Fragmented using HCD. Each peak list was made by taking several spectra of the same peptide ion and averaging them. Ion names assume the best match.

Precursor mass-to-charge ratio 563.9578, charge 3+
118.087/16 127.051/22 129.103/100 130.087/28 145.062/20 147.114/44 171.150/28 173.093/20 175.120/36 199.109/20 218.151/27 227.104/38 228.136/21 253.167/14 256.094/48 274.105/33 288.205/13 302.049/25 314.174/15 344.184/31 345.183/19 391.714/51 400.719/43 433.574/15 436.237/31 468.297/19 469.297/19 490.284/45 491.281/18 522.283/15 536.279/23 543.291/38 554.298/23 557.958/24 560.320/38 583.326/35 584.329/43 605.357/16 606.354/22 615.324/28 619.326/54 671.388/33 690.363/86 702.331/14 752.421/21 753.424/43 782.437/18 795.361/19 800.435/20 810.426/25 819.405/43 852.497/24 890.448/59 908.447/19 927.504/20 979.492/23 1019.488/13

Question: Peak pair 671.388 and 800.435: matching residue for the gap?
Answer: The residue mass of glutamate (E) is 129.043, which matches the gap of 129.047.

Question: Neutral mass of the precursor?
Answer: 1688.852 Da, which is the difference m/z − 1.00728 multiplied by 3.

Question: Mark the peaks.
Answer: 175.120 y1 +R; 288.205 y2 +L; 490.284 y4 +AM; 619.326 y5 +E; 690.363 y6 +A; 819.405 y7 +E; 890.448 y8 +A; 1019.488 y9 +E; 543.291 b5; 671.388 b6 +K; 800.435 b7 +E; 400.719 b7^2; 436.237 b8^2 +A; 536.279 b10^2 +EA; 702.331 y13-NH3^2; 253.167 b2-NH3; 391.714 b7-H2O^2; 557.958 precursor-H2O^3; 256.094 internal ESG-H2O; 274.105 internal ESG; 491.281 y4 iso1

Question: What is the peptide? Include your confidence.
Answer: LRESGKEAEAEAMLR
Probability correct: 99%

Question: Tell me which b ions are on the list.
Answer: b5, b6, b7, b8 and b10.

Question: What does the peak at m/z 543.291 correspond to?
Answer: m/z 543.291 is due to b5, that is, the first 5 residues (LRESG), charge 1+.